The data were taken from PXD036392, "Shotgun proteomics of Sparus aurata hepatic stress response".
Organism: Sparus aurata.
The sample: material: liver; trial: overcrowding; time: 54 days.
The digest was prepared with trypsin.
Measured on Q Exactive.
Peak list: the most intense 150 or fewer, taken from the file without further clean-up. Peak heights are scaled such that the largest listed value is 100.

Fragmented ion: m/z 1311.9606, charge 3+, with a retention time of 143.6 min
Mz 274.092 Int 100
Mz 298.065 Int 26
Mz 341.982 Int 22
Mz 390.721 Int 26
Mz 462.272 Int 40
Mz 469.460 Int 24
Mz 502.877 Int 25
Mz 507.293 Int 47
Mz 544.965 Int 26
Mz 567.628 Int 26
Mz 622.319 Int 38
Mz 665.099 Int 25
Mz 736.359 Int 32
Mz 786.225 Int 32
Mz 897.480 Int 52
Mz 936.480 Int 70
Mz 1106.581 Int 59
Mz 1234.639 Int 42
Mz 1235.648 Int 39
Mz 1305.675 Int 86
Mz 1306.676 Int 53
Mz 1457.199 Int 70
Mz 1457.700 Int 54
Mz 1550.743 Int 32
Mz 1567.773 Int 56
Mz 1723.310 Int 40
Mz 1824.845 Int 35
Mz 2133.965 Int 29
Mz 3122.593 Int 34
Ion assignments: 507.293 [y4] | 622.319 [y5] | 736.359 [y6] | 936.480 [y8] | 1106.581 [y10] | 1234.639 [y12] | 1305.675 [y13] | 1567.773 [y15] | 1457.199 [y28^2] | 1550.743 [y15-NH3] | 1235.648 [y12 iso1] | 1306.676 [y13 iso1] | 1457.700 [y28^2 iso1]
Proposed peptide: GVLGYTEDSVVSSDFIGDTHSSIFDAGAGISLNDNFVK [60%]